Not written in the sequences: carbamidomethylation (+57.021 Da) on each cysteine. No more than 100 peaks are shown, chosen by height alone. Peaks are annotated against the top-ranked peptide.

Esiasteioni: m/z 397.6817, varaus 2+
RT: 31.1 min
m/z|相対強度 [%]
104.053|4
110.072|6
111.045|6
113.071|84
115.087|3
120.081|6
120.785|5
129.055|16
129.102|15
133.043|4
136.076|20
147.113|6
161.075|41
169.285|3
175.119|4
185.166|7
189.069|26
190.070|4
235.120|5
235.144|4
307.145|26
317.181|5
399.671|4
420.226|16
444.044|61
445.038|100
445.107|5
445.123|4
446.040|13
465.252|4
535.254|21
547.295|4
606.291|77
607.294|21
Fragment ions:
147.11: y1 +K
307.15: y2 +C
420.23: y3 +I
535.25: y4 +D
606.29: y5 +A
189.07: b2 +GM
129.10: y1-H2O
161.08: a2
104.05: imm. M
133.04: imm. C(cam)
607.29: y5 iso1
ID: GMADICK
Confidence in the match: almost certain
Modifications: only the fixed ones
Elemental formula: C31H55N9O11S2
Theoretical neutral mass: 793.3462 Da
Precursor error: +3.3 ppm
Backbone bonds with an ion: 5 of 6
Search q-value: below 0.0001
Protein's organism: Homo sapiens
Neutral mass: 793.349 Da

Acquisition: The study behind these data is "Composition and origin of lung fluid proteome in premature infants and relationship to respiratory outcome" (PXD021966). Species of origin: Homo sapiens. Conditions of this sample: material: tracheal aspirate; clinical group: intubated premature infant with lung injury. Proteins were cut into peptides with trypsin. Fragmentation by HCD; spectra measured on Q Exactive.